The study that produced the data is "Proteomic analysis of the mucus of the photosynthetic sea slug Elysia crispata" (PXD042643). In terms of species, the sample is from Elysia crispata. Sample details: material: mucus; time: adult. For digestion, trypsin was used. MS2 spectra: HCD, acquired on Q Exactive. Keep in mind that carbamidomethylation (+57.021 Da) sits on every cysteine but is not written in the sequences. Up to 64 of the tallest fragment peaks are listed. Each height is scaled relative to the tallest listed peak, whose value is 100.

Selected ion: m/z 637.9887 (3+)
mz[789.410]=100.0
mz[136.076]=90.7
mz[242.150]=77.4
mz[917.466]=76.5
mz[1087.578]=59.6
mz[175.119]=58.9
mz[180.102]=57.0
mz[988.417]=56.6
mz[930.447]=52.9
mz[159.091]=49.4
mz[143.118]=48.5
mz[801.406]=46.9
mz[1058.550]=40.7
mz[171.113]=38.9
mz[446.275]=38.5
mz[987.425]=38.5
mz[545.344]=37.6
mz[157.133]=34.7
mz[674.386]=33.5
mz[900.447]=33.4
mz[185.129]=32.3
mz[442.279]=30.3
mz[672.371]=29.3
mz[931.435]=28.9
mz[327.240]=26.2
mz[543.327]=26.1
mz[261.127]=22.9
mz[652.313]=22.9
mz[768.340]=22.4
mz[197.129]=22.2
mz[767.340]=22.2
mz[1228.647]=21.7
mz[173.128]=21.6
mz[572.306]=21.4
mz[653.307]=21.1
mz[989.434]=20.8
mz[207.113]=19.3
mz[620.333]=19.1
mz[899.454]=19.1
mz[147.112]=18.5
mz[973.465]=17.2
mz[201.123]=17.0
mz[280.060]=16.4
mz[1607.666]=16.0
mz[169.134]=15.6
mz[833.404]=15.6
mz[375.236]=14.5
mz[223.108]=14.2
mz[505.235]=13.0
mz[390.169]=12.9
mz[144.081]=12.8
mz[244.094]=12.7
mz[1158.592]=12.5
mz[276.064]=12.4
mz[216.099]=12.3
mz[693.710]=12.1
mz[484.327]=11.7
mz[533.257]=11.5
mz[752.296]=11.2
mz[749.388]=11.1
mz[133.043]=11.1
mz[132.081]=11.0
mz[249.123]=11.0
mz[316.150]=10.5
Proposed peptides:
- IM[Oxidation]EFFGLKEEETPAVR (confidence 0.99)
Mods: oxidation on M2; Calculated monoisotopic mass: 1910.9448 Da; Neutral mass: 1910.944 Da
Labelled peaks:
ion	m/z
y(1)	175.119
b(2)-CH4SO	197.129
b(2)	261.127
b(3)	390.169
y(4)	442.279
y(5)	543.327
y(6)	672.371
y(7)	801.406
y(8)	930.447
y(9)	1058.550
y(11)	1228.647